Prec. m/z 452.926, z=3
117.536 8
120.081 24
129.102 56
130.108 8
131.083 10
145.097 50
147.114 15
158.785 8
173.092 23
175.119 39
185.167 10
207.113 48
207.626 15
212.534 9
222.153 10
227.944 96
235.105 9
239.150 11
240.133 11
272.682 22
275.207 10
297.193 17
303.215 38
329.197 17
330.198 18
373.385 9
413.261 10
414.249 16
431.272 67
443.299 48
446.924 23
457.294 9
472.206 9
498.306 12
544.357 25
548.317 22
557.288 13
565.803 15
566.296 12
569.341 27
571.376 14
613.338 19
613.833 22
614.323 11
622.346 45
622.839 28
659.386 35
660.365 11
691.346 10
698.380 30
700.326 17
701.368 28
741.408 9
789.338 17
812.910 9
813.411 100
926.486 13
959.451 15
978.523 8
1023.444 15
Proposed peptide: LLRDAEDLQKR
Confidence: very strong, 99%
Next best: n/a
Modified residues: none
Explained intensity: 45%
Backbone bonds with an ion: 9 of 10
Residues the ladder does not order: R3-D4
Peak annotations:
  175.119 y(1)
  303.215 y(2)
  431.272 y(3)
  544.357 y(4)
  272.682 y(4)^2
  659.386 y(5)
  330.198 y(5)^2
  565.803 y(9)^2
  622.346 y(10)^2
  498.306 b(4)
  569.341 b(5)
  698.380 b(6)
  813.411 b(7)
  926.486 b(8)
  413.261 y(3)-18
  414.249 y(3)-17
  207.626 y(3)-17^2
  557.288 y(9)-17^2
  613.338 y(10)-18^2
  613.833 y(10)-17^2
  446.924 parent-18^3

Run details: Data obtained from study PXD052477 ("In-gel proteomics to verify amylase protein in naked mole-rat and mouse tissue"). Organisms in this study: Mus musculus and Heterocephalus glaber. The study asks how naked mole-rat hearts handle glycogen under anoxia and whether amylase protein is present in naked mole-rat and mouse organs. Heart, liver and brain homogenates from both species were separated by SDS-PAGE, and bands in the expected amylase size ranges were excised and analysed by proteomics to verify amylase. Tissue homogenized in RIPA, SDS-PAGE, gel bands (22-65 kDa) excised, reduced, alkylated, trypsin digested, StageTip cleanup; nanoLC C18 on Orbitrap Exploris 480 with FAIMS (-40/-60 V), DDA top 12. Conditions of this sample: extract: in-gel tryptic digest. The digest was prepared with trypsin. How were the spectra acquired? On Orbitrap Exploris 480, using HCD.